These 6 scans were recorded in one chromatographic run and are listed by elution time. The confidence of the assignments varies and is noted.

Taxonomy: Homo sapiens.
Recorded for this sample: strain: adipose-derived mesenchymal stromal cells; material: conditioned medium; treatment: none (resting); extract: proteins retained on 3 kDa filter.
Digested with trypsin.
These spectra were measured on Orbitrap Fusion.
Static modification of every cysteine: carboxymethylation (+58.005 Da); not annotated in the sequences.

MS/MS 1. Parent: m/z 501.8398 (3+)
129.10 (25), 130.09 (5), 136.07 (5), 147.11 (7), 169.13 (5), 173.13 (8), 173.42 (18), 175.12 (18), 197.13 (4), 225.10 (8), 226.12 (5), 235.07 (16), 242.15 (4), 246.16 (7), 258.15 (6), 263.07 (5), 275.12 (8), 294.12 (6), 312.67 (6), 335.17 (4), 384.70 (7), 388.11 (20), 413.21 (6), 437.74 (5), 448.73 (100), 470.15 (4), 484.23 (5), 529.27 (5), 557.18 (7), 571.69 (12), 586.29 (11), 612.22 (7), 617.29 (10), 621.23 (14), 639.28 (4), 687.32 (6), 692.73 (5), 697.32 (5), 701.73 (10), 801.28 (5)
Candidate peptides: {"TCVADESHAGCEK + a calcium ion in place of two protons (+37.947 Da) (site open)": "uncertain, 40%"}
Peak identities:
147.11 → y1 +K
571.69 → y10²⁺
621.23 → y11²⁺ +V
701.73 → y12²⁺ +C
263.07 → b2 +TC
470.15 → b8²⁺
129.10 → y1-H2O
130.09 → y1-NH3
258.15 → y2-H2O
612.22 → y11-H2O²⁺
692.73 → y12-H2O²⁺
235.07 → a2

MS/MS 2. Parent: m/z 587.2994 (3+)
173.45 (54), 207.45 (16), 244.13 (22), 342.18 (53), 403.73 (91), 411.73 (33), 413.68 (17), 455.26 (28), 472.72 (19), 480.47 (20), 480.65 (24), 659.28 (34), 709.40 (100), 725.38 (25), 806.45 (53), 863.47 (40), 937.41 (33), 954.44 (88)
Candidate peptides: {"RGPNGEAGSAGPP[Oxidation]GPPGLR": "outside chance, 20%", "RGPNGEAGSAGPPGPP[Oxidation]GLR": "outside chance, 20%"}
Peak identities, assuming the first:
709.40 → y7
806.45 → y8 +P
403.73 → y8²⁺
863.47 → y9 +G
954.44 → b11
937.41 → b11-NH3

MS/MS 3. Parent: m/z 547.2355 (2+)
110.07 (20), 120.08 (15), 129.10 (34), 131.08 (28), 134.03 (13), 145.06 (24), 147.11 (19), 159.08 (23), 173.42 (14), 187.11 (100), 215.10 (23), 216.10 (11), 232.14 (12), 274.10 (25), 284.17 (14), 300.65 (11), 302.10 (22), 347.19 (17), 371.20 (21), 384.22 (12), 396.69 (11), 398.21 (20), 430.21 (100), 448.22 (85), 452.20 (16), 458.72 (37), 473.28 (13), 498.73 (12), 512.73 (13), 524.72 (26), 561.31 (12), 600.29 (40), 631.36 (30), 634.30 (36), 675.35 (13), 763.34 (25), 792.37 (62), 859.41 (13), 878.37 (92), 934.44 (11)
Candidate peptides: {"DVDECLQGR selected as M+1": "secure, 99%"}
Peak identities:
232.14 → y2 +GR
473.28 → y4 +LQ
634.30 → y5 +C
763.34 → y6 +E
878.37 → y7 +D
215.10 → b2 +DV
187.11 → a2

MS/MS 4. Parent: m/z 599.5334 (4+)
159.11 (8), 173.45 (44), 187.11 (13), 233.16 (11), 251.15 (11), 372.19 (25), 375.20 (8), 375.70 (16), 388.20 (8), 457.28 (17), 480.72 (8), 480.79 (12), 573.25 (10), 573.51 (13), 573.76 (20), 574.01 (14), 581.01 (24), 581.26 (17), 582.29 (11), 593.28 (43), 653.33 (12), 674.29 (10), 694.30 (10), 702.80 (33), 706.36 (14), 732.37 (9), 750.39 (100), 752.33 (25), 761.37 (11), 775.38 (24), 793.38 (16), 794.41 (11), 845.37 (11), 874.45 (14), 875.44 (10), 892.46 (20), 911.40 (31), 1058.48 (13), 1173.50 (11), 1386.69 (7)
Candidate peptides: {"LHNNNISVVGSSDFCPPGHNTK": "secure, 99%"}
Peak identities:
653.33 → y6
750.39 → y7 +P
375.70 → y7²⁺
911.40 → y8 +C
1058.48 → y9 +F
1173.50 → y10 +D
674.29 → y12²⁺ +SS
702.80 → y13²⁺ +G
752.33 → y14²⁺ +V
845.37 → y16²⁺ +SV
251.15 → b2 +LH
593.28 → b5 +NNN
706.36 → b6 +I
892.46 → b8 +SV
732.37 → y7-H2O
775.38 → b7-H2O
388.20 → b7-H2O²⁺
874.45 → b8-H2O
875.44 → b8-NH3
159.11 → int SV-CO
187.11 → int SV

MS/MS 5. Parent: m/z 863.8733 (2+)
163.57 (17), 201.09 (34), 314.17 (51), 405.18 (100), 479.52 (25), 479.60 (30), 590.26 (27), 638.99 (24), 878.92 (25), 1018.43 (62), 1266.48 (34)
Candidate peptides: {"EALFTM[Oxidation]GGNAEGQPCK": "probable, 90%"}
Peak identities:
405.18 → y3 +PCK
590.26 → y5 +GQ
1018.43 → y10
1266.48 → y12 +TM[Oxidation]
201.09 → b2 +EA
314.17 → b3 +L

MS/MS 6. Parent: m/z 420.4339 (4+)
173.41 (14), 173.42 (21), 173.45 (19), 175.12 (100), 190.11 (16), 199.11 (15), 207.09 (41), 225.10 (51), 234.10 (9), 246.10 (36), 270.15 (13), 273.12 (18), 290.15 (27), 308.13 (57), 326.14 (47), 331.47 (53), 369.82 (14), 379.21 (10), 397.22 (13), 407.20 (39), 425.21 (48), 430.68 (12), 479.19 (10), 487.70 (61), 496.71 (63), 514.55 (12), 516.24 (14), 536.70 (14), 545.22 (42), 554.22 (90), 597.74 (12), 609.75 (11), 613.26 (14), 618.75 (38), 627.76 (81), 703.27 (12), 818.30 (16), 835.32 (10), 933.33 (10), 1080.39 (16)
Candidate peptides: {"HSTVFDNLPNPEDR, carrying a calcium ion in place of two protons (+37.947 Da) at an undetermined site": "probable, 90%"}
Peak identities:
175.12 → y1 +R
290.15 → y2 +D
496.71 → y8²⁺
554.22 → y9²⁺ +D
627.76 → y10²⁺ +F
225.10 → b2 +HS
326.14 → b3 +T
425.21 → b4 +V
273.12 → y2-NH3
430.68 → y7-H2O²⁺
487.70 → y8-H2O²⁺
545.22 → y9-H2O²⁺
618.75 → y10-H2O²⁺
207.09 → b2-H2O
308.13 → b3-H2O
407.20 → b4-H2O
397.22 → a4